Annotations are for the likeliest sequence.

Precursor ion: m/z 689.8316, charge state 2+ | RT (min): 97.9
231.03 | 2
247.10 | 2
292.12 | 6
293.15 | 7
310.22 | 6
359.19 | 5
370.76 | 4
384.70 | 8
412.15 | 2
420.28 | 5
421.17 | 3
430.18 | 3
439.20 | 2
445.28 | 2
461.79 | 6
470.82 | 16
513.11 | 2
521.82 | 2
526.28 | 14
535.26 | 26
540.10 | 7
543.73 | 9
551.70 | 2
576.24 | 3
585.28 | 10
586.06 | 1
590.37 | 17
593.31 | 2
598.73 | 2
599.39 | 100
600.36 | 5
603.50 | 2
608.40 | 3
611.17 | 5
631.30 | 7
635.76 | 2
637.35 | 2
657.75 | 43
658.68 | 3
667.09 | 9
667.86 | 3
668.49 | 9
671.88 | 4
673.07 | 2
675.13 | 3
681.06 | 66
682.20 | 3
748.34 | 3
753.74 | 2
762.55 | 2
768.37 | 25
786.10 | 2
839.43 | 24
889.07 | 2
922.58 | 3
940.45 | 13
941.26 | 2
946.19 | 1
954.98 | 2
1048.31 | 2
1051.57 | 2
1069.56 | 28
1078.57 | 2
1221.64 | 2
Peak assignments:
310.22 → y2 +QY
439.20 → y3 +E
540.10 → y4 +T
611.17 → y5 +A
748.34 → y6 +H
445.28 → b2 +(tmt)-TN
631.30 → b3 +W
768.37 → b4 +H
384.70 → b4 2+
839.43 → b5 +A
940.45 → b6 +T
470.82 → b6 2+
1069.56 → b7 +E
535.26 → b7 2+
599.39 → b8 2+ +Q
292.12 → y2-H2O
293.15 → y2-NH3
922.58 → b6-H2O
1051.57 → b7-H2O
526.28 → b7-H2O 2+
590.37 → b8-H2O 2+
681.06 → parent-H2O 2+
941.26 → b6 isotope
Top hit: (tmt)-TNWHATEQY
Confidence in the match: 0.99
Could also be: none
PTMs: a TMT 6/10/11-plex tag on the N-terminus | Elemental formula: C59[13C]4H88N15[15N]O19 | Theoretical neutral mass: 1377.6516 Da | Error: -2.2 ppm | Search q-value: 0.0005 | From protein: Dimethylglycine dehydrogenase, mitochondrial (Dmgdh, Q63342) | Taxon: Rattus norvegicus | Measured neutral mass: 1377.649 Da | Specificity: one end was not made by the enzyme

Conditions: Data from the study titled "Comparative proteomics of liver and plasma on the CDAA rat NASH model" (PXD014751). Source species: Rattus norvegicus. Recorded for this sample: strain: Han Wistar (RjHan:WI); time: 12 weeks on diet; diet: CDAA and CSAA animals mixed in one TMT plex. Proteolysis was carried out with trypsin. Spectra were recorded on Orbitrap Fusion Lumos using CID fragmentation. The fragment scans are low resolution (about ±0.5 m/z).